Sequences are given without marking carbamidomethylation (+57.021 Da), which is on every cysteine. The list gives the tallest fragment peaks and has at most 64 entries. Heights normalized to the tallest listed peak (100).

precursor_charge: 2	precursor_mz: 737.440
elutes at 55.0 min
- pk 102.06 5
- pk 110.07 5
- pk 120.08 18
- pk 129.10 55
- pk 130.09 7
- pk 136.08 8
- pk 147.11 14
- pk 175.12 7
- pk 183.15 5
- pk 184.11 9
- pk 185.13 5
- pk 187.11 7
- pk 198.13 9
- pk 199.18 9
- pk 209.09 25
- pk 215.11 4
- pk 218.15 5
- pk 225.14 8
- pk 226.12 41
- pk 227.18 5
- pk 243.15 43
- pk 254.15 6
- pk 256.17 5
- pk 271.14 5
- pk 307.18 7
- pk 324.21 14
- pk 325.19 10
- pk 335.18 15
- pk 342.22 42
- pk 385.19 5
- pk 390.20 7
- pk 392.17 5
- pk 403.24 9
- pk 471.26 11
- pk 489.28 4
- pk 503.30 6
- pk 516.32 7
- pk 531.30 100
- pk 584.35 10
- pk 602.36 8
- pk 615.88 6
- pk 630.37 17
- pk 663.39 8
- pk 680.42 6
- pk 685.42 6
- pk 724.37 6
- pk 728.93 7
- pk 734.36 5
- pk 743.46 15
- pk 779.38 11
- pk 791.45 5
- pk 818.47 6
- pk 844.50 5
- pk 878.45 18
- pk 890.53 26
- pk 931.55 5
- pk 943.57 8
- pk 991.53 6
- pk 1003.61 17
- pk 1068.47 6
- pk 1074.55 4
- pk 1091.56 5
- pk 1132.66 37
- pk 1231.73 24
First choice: NKVELFLVPVGMK
Chance of being right: 0.99
Could also be: none
Modified residues: none | Elemental formula: C69H116N16O17S | Calculated mass: 1472.8425 Da | Share of listed intensity explained: 70% | Backbone bonds with an ion: 9 of 12 | From protein: MBL fold metallo-hydrolase (RAK27_10175, A0AAW9JTX6) | Position in protein: 123-135 | Organism: Carnobacterium maltaromaticum
Fragment matches:
- pk 102.06 5 "imm(E)"
- pk 110.07 5 "?"
- pk 120.08 18 "imm(F)"
- pk 129.10 55 "y1-18"
- pk 130.09 7 "y1-17"
- pk 136.08 8 "?"
- pk 147.11 14 "y1"
- pk 175.12 7 "?"
- pk 183.15 5 "?"
- pk 184.11 9 "?"
- pk 185.13 5 "?"
- pk 187.11 7 "?"
- pk 198.13 9 "?"
- pk 199.18 9 "?"
- pk 209.09 25 "?"
- pk 215.11 4 "?"
- pk 218.15 5 "?"
- pk 225.14 8 "b2-18"
- pk 226.12 41 "b2-17"
- pk 227.18 5 "?"
- pk 243.15 43 "b2"
- pk 254.15 6 "int(PVG)"
- pk 256.17 5 "?"
- pk 271.14 5 "?"
- pk 307.18 7 "y6-17(2+)"
- pk 324.21 14 "b3-18"
- pk 325.19 10 "b3-17"
- pk 335.18 15 "y3"
- pk 342.22 42 "b3"
- pk 385.19 5 "int(PVGM)"
- pk 390.20 7 "int(ELF)"
- pk 392.17 5 "?"
- pk 403.24 9 "?"
- pk 471.26 11 "b4"
- pk 489.28 4 "int(VELF)"
- pk 503.30 6 "int(ELFL)"
- pk 516.32 7 "?"
- pk 531.30 100 "y5"
- pk 584.35 10 "b5"
- pk 602.36 8 "?"
- pk 615.88 6 "?"
- pk 630.37 17 "y6"
- pk 663.39 8 "?"
- pk 680.42 6 "?"
- pk 685.42 6 "?"
- pk 724.37 6 "?"
- pk 728.93 7 "prec-17(2+)"
- pk 734.36 5 "?"
- pk 743.46 15 "y7"
- pk 779.38 11 "?"
- pk 791.45 5 "?"
- pk 818.47 6 "?"
- pk 844.50 5 "b7"
- pk 878.45 18 "?"
- pk 890.53 26 "y8"
- pk 931.55 5 "?"
- pk 943.57 8 "b8"
- pk 991.53 6 "?"
- pk 1003.61 17 "y9"
- pk 1068.47 6 "?"
- pk 1074.55 4 "?"
- pk 1091.56 5 "?"
- pk 1132.66 37 "y10"
- pk 1231.73 24 "y11"
Probable co-eluting peptide: LGEHNIDVLEGNEQFINAAK [z=3] - y2 218.15, y5 516.32, y6 663.39, b7 779.38, y7 791.45, b8 878.45, b9 991.53, y10 1091.56

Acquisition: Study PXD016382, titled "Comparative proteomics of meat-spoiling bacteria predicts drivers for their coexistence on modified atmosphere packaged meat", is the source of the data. Recorded for this sample: material: bacterial cells; medium: meat simulation medium; time: exponential growth phase. Enzymatic digestion was performed using trypsin. Run on Q Exactive HF-X, fragmented with HCD.